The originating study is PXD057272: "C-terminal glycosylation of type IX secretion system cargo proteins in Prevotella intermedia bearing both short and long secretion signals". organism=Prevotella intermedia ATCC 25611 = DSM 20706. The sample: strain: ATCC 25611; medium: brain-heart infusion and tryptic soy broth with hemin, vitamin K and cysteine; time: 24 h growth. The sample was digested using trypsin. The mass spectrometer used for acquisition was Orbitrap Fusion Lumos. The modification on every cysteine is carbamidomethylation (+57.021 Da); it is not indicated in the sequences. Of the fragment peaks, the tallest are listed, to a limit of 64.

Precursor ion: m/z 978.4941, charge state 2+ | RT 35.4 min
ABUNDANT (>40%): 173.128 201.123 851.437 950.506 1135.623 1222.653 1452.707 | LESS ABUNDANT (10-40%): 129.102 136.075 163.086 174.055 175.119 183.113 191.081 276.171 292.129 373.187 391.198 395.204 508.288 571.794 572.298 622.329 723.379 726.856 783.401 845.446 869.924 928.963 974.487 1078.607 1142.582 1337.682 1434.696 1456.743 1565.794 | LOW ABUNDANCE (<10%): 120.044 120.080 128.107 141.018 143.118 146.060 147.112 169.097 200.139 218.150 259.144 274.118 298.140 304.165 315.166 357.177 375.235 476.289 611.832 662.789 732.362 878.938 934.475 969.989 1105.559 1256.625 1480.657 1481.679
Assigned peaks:
* 1452.707 = y13
* 201.123 = b2
* 950.506 = y8
* 173.128 = a2
* 1222.653 = y11
* 851.437 = y7
* 1135.623 = y10
* 292.129 = int. TW(kyn)
* 1337.682 = y12
* 1565.794 = y14
* 723.379 = y6
* 391.198 = b3
* 175.119 = y1
* 928.963 = y16++
* 373.187 = b3-H2O
* 183.113 = b2-H2O
* 783.401 = y14++
* 395.204 = y3
* 726.856 = y13++
* 1434.696 = y13-H2O
* 1078.607 = y9
* 276.171 = int. W(kyn)I-CO
* 508.288 = y4
* 869.924 = y15-NH3++
* 622.329 = y5
* 136.075 = imm(Y)
* 274.118 = int. TW(kyn)-H2O
* 304.165 = int. W(kyn)I
* 969.989 = precursor-NH3++
* 1105.559 = b10
* 611.832 = y11++
Possible peptides:
  VTW(kyn)IDDSGKVQTNLGYR	0.90
Formula: C85H134N24O29
Precursor mass error: -0.6 ppm
Share of listed intensity explained: 70%
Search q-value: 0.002
Neutral mass: 1954.974 Da
Stretches of unproven order: G15-Y16